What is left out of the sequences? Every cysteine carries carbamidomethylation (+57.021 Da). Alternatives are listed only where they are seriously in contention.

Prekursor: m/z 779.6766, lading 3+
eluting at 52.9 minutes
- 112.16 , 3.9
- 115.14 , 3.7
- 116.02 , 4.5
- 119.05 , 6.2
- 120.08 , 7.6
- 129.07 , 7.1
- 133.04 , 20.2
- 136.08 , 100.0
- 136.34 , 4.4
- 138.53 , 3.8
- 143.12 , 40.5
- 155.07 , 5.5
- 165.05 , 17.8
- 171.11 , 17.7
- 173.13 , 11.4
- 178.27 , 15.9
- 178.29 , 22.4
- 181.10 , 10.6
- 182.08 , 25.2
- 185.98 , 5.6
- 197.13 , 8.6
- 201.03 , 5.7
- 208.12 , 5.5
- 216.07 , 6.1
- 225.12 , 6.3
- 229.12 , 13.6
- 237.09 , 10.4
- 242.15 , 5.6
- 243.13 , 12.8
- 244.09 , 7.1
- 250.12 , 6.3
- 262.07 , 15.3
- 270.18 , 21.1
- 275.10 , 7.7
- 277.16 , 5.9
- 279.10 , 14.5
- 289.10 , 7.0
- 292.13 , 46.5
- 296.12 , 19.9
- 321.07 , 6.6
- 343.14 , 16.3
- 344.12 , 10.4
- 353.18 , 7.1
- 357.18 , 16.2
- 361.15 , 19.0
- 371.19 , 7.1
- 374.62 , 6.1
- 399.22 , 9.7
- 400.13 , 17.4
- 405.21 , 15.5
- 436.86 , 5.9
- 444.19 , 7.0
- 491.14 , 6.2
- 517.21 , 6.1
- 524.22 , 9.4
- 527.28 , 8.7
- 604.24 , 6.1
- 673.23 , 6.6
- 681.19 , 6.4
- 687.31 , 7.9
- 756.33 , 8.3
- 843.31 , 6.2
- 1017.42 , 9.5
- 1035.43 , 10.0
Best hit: GIVEQCCTSICSLYQLENY (fairly high)
PTMs: only the fixed ones; Elemental formula: C98H153N25O35S3; Precursor error: -1.9 ppm; Backbone bonds with an ion: 8 of 18; From protein: Insulin (INS, P01308); Residues: 90-108; Organism: Homo sapiens; Measured neutral mass: 2336.008 Da; Peptide ends: one end was not made by the enzyme; Residues whose order the peaks leave open: G1-I2, C7-S9, I10-E17
Matched peaks: C(cam) immonium 133.04; Y immonium 136.08; a2 143.12; b2 171.11; y1 182.08; b3 270.18; y2-NH3 279.10; y2 296.12; internal SIC-H2O 343.14; internal QLE-H2O 353.18; internal VEQ 357.18; internal SIC 361.15; internal QLE 371.19; b4 399.22; internal LYQ 405.21; internal CSLY 524.22; b5 527.28; b6 687.31; b9-H2O 1017.42; b9 1035.43

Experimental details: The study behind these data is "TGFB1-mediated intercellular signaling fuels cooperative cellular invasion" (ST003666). Biological source: Homo sapiens. Recorded for this sample: material: conditioned medium; strain: leader subpopulation. The digest was prepared with trypsin. For these measurements the instrument was Thermo Orbitrap Fusion Lumos Tribrid and fragmentation was done by HCD.